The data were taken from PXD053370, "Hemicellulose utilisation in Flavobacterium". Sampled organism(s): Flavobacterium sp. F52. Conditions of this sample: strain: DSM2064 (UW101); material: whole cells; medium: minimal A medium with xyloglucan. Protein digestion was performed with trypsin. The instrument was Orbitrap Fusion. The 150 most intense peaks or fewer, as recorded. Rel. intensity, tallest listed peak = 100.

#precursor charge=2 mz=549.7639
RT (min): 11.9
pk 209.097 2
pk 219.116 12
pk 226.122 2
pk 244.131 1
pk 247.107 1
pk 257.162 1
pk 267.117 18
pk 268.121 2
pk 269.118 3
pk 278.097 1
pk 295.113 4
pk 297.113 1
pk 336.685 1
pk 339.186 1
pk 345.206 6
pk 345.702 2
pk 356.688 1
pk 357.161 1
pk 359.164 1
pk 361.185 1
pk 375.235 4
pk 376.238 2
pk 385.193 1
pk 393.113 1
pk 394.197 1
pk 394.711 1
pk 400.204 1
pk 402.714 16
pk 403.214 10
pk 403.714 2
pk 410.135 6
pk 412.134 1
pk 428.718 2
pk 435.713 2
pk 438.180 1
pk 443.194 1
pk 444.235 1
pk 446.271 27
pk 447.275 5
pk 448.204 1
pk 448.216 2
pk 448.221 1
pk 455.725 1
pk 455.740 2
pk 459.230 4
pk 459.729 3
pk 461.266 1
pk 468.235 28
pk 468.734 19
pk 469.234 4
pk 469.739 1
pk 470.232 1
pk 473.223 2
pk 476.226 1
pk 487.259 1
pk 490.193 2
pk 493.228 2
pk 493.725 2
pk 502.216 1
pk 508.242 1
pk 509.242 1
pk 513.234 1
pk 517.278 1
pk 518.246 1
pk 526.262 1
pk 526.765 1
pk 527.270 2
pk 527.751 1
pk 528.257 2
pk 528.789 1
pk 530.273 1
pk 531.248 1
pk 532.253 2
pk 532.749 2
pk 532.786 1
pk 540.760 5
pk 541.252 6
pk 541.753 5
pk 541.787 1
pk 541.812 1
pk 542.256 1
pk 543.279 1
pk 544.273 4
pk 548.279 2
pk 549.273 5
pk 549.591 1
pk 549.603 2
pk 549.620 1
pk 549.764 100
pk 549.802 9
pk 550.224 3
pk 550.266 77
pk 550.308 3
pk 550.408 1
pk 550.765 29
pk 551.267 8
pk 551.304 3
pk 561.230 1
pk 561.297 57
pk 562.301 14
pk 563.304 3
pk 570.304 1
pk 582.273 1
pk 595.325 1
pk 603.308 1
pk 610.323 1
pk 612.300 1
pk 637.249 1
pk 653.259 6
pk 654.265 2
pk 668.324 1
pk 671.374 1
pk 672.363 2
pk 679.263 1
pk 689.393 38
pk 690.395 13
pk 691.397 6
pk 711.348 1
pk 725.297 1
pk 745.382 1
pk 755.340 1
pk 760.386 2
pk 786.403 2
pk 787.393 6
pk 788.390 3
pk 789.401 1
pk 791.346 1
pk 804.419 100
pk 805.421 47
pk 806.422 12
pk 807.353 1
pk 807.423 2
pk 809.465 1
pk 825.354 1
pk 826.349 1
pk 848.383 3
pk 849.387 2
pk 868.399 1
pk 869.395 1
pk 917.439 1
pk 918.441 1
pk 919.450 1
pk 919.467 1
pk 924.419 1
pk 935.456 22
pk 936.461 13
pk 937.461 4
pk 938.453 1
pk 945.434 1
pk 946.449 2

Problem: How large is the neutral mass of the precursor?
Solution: The neutral mass is 1097.513 Da, from (m/z − 1.00728) × 2.

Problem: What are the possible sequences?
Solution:
1. YMDKDATVR 99%

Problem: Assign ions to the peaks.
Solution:
DK internal	244.131
y2-NH3+	257.162
a2+	267.117
a2+ M+1	268.121
b2+	295.113
y6-NH3++	336.685
y3+	375.235
y7-NH3++	394.197
y7++	402.714
y7++ M+1	403.214
y7++ M+2	403.714
b3+	410.135
y4+	446.271
y4+ M+1	447.275
y8-H2O++	459.230
y8-H2O++ M+1	459.729
y8++	468.235
y8++ M+1	468.734
y8++ M+2	469.234
y8++ M+3	469.739
MDKD internal	490.193
p-H2O++	540.760
p-NH3++	541.252
p-NH3++ M+1	541.753
p-NH3++ M+2	542.256
y5-NH3+	544.273
p++	549.764
p++ M+1	550.266
p++ M+2	550.765
p++ M+3	551.267
y5+	561.297
y5+ M+1	562.301
y5+ M+2	563.304
b5+	653.259
b5+ M+1	654.265
y6-H2O+	671.374
y6-NH3+	672.363
y6+	689.393
y6+ M+1	690.395
y6+ M+2	691.397
y7-H2O+	786.403
y7-NH3+	787.393
y7-NH3+ M+1	788.390
y7+	804.419
y7+ M+1	805.421
y7+ M+2	806.422
y7+ M+3	807.423
b7+	825.354
y8-H2O+	917.439
y8-NH3+	918.441
y8-NH3+ M+1	919.450
b8+	924.419
y8+	935.456
y8+ M+1	936.461
y8+ M+2	937.461

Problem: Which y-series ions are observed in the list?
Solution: y3, y4, y5, y6, y7 and y8.

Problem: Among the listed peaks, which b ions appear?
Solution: b2, b3, b5, b7 and b8.

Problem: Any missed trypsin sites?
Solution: The count is 1, after K4.

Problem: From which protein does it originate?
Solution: Dipeptidyl-peptidase (NU08_3140, A0A444VWJ3, Flavobacterium anhuiense), residues 306 to 314 (other genes whose proteins hold it: 1).